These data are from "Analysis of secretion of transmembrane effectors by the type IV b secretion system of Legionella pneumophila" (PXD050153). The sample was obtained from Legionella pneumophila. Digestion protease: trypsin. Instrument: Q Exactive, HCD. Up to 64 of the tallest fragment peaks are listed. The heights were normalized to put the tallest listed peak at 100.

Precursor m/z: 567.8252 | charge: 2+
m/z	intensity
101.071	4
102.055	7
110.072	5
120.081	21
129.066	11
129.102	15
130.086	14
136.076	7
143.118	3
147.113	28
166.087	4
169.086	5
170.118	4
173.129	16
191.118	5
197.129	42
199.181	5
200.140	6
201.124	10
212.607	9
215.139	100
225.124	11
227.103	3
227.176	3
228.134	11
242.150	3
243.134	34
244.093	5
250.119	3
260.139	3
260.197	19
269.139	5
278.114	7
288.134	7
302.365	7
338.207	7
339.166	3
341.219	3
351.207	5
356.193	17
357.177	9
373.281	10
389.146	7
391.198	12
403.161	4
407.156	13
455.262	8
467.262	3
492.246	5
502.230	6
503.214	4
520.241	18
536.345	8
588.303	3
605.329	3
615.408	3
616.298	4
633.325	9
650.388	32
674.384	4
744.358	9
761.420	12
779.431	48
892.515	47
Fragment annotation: 102.055 a1, 129.102 y1-H2O, 130.086 y1-NH3, 136.076 imm. Y, 147.113 y1, 199.181 IL-CO internal, 215.139 a2, 225.124 b2-H2O, 227.176 IL internal, 243.134 b2, 244.093 EN internal, 250.119 NY-CO internal, 260.197 y2, 278.114 NY internal, 338.207 b3-H2O, 339.166 LEN-H2O internal, 357.177 LEN internal, 373.281 y3, 389.146 ENY-H2O internal, 391.198 NYL internal, 407.156 ENY internal, 520.241 LENY internal, 536.345 y4, 650.388 y5, 744.358 b6-H2O, 761.420 y6-H2O, 779.431 y6, 892.515 y7
Proposed sequence: EILENYLIK
ID confidence: secure, 99%
Competing matches: none in contention
Elemental formula: C53H87N11O16 | Error: +2.3 ppm | Backbone bonds with an ion: 7 of 8 | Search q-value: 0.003 | Protein match: Uncharacterized protein (Q9RDY7) | Position in protein: 94-102 | Taxon: Legionella pneumophila | Neutral mass: 1133.636 Da | Residues the ladder does not order: E1-I2